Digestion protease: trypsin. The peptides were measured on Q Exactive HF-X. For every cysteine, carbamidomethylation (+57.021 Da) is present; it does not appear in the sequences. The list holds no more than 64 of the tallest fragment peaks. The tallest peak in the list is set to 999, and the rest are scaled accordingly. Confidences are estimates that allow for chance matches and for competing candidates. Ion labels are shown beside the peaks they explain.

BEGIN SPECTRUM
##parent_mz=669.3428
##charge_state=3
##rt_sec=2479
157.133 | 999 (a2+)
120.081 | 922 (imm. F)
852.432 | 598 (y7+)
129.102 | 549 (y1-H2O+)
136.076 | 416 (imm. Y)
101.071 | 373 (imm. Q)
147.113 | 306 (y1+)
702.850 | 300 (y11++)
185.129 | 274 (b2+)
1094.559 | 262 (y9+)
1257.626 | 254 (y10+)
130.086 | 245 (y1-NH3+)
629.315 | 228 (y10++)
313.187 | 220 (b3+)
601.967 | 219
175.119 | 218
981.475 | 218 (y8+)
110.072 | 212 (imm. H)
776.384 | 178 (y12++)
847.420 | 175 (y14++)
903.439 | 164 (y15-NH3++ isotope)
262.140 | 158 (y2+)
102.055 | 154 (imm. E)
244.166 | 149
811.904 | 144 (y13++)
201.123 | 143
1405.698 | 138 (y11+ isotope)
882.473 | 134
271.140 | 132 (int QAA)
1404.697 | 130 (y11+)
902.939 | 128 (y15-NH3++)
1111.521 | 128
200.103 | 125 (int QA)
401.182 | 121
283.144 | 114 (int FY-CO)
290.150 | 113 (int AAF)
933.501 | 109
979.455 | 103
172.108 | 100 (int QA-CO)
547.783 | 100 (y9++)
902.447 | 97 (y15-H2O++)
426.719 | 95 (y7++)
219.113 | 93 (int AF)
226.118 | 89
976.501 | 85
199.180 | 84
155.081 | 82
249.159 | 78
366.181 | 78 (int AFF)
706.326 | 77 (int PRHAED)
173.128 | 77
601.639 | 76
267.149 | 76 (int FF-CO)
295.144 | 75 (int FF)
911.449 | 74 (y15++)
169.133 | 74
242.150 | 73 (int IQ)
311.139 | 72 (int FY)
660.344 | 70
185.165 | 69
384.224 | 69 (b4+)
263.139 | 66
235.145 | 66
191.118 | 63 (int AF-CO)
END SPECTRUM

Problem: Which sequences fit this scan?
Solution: AIQAAFFYLEPRHAEDK
Match confidence: near certain, 99%

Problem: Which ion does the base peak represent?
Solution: The peak at m/z 157.133 comes from a2+, that is, the first 2 residues (AI), charge 1+, minus CO.

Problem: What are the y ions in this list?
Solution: y1, y2, y7, y8, y9, y10, y11, y12, y13, y14 and y15.